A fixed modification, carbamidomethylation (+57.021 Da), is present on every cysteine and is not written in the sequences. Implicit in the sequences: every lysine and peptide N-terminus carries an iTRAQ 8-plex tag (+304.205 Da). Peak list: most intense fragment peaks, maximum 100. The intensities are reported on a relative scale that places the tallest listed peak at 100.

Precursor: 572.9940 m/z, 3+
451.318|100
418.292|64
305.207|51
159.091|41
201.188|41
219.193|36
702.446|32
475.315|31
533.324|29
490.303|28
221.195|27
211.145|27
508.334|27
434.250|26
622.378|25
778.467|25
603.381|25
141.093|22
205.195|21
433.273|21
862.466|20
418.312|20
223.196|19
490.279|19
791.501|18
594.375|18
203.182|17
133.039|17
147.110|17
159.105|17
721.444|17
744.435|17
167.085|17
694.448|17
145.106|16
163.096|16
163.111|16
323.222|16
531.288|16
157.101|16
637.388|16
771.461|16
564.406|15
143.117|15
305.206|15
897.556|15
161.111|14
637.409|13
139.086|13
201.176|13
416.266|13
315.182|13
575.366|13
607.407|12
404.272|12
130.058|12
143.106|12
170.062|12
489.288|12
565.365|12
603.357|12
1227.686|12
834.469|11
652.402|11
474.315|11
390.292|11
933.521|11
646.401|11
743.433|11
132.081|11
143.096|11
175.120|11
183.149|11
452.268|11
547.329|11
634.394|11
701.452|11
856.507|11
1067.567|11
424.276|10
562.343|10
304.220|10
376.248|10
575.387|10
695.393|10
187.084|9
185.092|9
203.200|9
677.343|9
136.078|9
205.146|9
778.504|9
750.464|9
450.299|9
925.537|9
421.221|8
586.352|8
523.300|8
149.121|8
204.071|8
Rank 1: QGLVCAFWK
Conf.: 99%
Modified residues: only the fixed ones | Elemental formula: C66[13C]14H125N19[15N]2O18S | Explained intensity: 17% | Backbone bonds with an ion: 8 of 8 | Protein match: Adhesion G protein-coupled receptor E5 (ADGRE1, A0ABI8AS67) | Organism: Felis catus | Neutral mass: 1715.960 Da
Ions assigned:
451.318: y1
159.091: imm. W
702.446: b4
603.381: b3
433.273: b1
862.466: b5
637.388: y2
1227.686: y7
933.521: b6
575.387: a3
586.352: b3-17

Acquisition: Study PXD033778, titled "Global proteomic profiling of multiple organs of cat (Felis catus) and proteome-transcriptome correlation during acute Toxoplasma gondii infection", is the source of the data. Biological source: Felis catus. Sample conditions: time: 7 days post-infection. Protein cleavage by trypsin. Instrument: TripleTOF 5600.